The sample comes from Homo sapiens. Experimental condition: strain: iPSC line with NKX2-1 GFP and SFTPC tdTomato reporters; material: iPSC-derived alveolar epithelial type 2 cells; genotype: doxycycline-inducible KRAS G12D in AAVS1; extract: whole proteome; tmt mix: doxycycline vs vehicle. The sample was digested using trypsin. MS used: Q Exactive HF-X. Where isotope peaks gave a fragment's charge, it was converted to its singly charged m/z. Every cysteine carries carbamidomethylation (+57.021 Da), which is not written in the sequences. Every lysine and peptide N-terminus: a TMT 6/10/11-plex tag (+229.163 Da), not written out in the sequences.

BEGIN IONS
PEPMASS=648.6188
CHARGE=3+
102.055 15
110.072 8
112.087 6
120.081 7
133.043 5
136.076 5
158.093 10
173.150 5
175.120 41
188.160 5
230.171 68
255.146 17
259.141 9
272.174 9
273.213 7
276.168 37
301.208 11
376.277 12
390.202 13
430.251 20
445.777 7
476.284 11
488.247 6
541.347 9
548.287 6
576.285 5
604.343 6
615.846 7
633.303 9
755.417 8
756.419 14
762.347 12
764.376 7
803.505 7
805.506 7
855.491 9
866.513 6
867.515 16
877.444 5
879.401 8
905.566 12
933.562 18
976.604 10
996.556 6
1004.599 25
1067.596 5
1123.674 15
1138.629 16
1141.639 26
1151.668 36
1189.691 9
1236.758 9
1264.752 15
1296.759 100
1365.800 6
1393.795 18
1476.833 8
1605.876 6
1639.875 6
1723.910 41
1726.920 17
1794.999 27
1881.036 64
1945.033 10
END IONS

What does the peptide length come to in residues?
The peptide is 14 residues long.

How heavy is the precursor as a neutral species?
Using (m/z − 1.00728) × 3, the mass is 1942.835 Da.

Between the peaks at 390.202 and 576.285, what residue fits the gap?
Taking the difference yields 186.083, in agreement with tryptophan (W), residue mass 186.079.

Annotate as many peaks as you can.
y(1) at 175.12, y(2) at 276.17, y(4) at 476.28, y(5) at 604.34, y(6) at 764.38, y(7) at 879.40, b(1) at 390.20, b(2) at 576.29, b(3) at 633.30, b(4) at 762.35, y(1)-NH3 at 158.09, y(2)-NH3 at 259.14, a(2) at 548.29, imm. E at 102.06, imm. R-NH3 at 112.09, imm. C(cam) at 133.04, tag ion at 230.17

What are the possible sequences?
CWGESSEDCQSLTR, probability 99%

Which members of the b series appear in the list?
b1, b2, b3 and b4.

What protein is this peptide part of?
Receptor tyrosine-protein kinase erbB-2 (ERBB2, P04626), residues 204 to 217.